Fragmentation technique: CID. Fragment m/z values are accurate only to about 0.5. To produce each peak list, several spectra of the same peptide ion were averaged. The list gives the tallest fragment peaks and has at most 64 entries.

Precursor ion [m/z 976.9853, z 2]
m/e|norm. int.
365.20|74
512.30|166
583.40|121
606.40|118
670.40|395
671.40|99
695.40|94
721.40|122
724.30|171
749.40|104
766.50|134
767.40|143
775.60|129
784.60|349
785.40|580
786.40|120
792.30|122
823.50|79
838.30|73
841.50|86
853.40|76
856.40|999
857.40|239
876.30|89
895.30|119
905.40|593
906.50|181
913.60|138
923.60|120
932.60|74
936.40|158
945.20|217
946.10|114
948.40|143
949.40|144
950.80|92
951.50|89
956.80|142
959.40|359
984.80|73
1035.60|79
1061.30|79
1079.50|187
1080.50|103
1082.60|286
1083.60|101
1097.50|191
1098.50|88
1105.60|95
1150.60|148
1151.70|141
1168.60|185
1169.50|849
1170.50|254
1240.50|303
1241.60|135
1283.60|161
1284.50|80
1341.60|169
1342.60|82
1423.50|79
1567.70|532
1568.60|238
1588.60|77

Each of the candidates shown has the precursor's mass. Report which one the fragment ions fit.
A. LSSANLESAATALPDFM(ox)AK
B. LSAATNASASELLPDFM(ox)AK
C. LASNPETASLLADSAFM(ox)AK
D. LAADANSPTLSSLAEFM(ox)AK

C
How many b and y ions does each candidate match? 6 for A, 8 for B, 18 for C and 6 for D.

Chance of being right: 0.99
Fragment assignments: y3 365.20; y4 512.30; y5 583.40; y6 670.40; y6 iso1 671.40; b7-H2O 695.40; b8-H2O 766.50; b8-NH3 or y7-H2O 767.40; y15 2+ or b8 784.60; y7 785.40; y7 iso1 786.40; y8-H2O 838.30; y16 2+ 841.50; b9-H2O 853.40; y8 856.40; y8 iso1 857.40; y9-H2O 951.50; b11-H2O 1079.50; y10 1082.60; y10 iso1 1083.60; b11 1097.50; b11 iso1 1098.50; b12-H2O 1150.60; b12 1168.60; y11 1169.50; y11 iso1 1170.50; y12 1240.50; y12 iso1 1241.60; b13 1283.60; b13 iso1 1284.50; y13 1341.60; y13 iso1 1342.60; b15-H2O 1423.50; y15 1567.70; y15 iso1 1568.60; b16 1588.60